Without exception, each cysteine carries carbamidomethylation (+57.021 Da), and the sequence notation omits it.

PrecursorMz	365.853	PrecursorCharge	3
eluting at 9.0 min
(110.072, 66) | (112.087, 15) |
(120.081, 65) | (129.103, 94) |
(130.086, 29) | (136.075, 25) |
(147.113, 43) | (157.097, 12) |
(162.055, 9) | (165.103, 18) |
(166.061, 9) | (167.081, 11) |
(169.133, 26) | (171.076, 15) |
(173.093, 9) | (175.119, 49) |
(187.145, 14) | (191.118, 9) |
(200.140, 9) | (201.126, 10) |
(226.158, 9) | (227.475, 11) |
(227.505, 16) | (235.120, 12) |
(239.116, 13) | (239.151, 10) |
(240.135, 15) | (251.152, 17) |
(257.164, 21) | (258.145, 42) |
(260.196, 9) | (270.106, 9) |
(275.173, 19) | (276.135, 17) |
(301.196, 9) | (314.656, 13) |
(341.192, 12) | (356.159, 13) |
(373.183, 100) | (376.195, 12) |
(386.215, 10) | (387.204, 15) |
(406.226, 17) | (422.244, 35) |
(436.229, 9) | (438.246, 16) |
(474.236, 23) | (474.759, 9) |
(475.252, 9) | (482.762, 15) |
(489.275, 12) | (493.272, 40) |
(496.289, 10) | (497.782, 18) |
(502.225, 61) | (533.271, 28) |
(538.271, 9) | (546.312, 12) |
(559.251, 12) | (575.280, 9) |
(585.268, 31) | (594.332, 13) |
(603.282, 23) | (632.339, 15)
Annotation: 112.087: imm R-17; 120.081: imm F; 129.103: y1-18; 130.086: y1-17; 147.113: y1; 257.164: y2-18; 258.145: y2-17; 275.173: y2; 356.159: b3-17; 373.183: b3; 422.244: y3; 493.272: y4; 502.225: b4; 575.280: a5; 585.268: b5-18; 594.332: y5; 603.282: b5
Proposed sequence: RTDETAFQK [very high]
Modified residues: none
Monoisotopic mass: 1094.5356 Da
Explained intensity: 48%
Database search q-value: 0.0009

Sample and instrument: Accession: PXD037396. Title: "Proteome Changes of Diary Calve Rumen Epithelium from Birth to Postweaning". Species: Bos taurus. Conditions of this sample: strain: Holstein; material: rumen epithelium. Protease used: trypsin. For these measurements the instrument was Q Exactive HF and fragmentation was done by HCD.